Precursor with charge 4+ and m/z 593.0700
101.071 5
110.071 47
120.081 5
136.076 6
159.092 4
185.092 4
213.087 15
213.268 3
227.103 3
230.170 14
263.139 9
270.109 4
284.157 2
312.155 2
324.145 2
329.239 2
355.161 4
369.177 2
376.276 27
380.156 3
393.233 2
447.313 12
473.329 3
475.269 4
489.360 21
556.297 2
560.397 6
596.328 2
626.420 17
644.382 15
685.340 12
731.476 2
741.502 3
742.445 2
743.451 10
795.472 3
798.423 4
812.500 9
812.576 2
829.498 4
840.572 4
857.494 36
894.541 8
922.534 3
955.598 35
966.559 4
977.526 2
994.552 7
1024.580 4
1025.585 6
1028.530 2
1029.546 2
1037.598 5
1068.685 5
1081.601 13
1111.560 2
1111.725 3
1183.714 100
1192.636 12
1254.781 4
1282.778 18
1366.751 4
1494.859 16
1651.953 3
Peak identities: 376.28 (y1 +K(tmt)), 447.31 (y2 +A), 560.40 (y3 +L), 393.23 (b1 +(tmt)-Y), 556.30 (b2 +Y), 685.34 (b3 +E), 798.42 (b4 +I), 1111.56 (b7 +QNA), 101.07 (Q immonium), 136.08 (Y immonium), 230.17 (whole tag)
Best hit: (tmt)-YYEIQNAPEQAC(cam)LLAK(tmt) (strong)
PTMs: a TMT 6/10/11-plex tag on the N-terminus, carbamidomethylation on C12 and a TMT 6/10/11-plex tag on K16
Formula: C101[13C]8H171N23[15N]2O31S
Calculated mass: 2368.2503 Da
Precursor mass error: +0.3 ppm
Backbone bonds with an ion: 8 of 15
Protein: 14-3-3 protein eta (YWHAH, Q04917)
Location: 183-198
Taxon: Homo sapiens
Precursor neutral mass: 2368.251 Da
Stretches of unproven order: Q5-A7, P8-L13

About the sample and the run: In terms of species, the sample is from Homo sapiens. Biopsies lysed in 8 M urea, homogenized, reduced/alkylated, trypsin digested, TMT-11plex labelled and pooled; offline reverse-phase fractionation (discovery cohort); TiO2 phosphopeptide enrichment; Easy nLC 1200 nanoflow LC on Q Exactive HF-X, HCD; MaxQuant search. Sample details: material: esophageal biopsy; multiplexed: Barrett's esophagus, paired adjacent normal and non-Barrett's control biopsies. Digest: trypsin. The spectra were recorded on Q Exactive HF-X. Fragment m/z values are singly charged equivalents where a charge could be assigned, and as recorded otherwise.